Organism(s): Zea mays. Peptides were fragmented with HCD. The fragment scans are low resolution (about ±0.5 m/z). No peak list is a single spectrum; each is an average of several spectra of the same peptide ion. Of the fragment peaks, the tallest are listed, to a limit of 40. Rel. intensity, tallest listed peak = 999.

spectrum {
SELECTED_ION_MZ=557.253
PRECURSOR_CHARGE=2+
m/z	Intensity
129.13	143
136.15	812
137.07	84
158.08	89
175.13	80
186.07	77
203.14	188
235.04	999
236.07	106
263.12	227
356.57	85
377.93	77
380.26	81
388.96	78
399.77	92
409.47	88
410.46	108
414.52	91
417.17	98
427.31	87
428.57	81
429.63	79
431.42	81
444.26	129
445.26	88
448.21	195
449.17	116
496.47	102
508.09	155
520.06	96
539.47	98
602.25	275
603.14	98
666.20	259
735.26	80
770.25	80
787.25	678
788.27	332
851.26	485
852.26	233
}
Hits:
1. YVGQGTGEM[Oxidation]R [90%]
Molecular formula: C45H72N14O17S; Bonds covered: 4 of 9; Order taken from the database: Y1-V2, G3-Q4, G5-T6, G7-M9
Ion assignments: y1-NH3 = 158.08, y1 = 175.13, a2 = 235.04, b2 = 263.12, b4 = 448.21, y4 = 508.09, y6 = 666.20, y8 = 851.26, y8 isotope = 852.26